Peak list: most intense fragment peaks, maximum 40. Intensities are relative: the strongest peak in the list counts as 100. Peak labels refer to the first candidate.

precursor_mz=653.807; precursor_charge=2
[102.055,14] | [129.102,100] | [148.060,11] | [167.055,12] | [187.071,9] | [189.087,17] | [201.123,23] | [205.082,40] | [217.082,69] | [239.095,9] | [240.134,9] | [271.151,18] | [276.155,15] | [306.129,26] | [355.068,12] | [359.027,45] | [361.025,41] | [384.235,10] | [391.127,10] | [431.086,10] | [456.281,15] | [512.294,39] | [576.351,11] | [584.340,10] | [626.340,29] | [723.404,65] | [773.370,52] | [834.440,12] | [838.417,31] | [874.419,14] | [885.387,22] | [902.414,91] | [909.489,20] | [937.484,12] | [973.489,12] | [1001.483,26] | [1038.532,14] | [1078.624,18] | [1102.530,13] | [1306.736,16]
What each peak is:
| m/z | ion |
|---|---|
| 205.082 | y2 +DA |
| 306.129 | y3 +T |
| 271.151 | b2 +NR |
| 384.235 | b3 +L |
| 512.294 | b4 +Q |
| 626.340 | b5 +N |
| 773.370 | b6 +M(+15.99) |
| 902.414 | b7 +E |
| 1001.483 | b8 +V |
| 1102.530 | b9 +T |
| 187.071 | y2-H2O |
| 838.417 | b7-CH4SO |
| 885.387 | b7-NH3 |
| 937.484 | b8-CH4SO |
| 1038.532 | b9-CH4SO |
| 874.419 | a7 |
| 973.489 | a8 |
| 391.127 | internal NM(+15.99)E |
| 102.055 | immonium E |
Proposed sequence: NRLQNM(+15.99)EVTDA
Reliability: confident, 99%
Modifications: oxidation on M6
Chemical formula: C51H87N17O21S
Theoretical neutral mass: 1305.5983 Da
Explained intensity: 47%
Bond coverage: 8 of 10
From protein: Serine--tRNA ligase, cytoplasmic (SARS1, P49591)
Position in protein: 504-514
Taxon: Homo sapiens
Precursor neutral mass: 1305.599 Da
Stretches of unproven order: N1-R2, D10-A11

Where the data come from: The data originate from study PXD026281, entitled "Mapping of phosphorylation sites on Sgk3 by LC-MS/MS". The material is from Homo sapiens. The study maps phosphorylation sites on recombinant human Sgk3 kinase purified from two expression hosts, insect Sf9 cells and human HEK 293T cells, to check stimulation loop, turn motif and hydrophobic motif phosphorylation. Each purified protein was digested with GluC and analysed by LC-MS/MS. The sample: strain: HEK 293T cells (expression host); material: purified recombinant Sgk3 protein; extract: GluC digest. Digest: Glu-C. Measurements were performed with Q Exactive as the instrument. Fragment peaks have been charge-reduced to 1+ wherever their charge could be determined.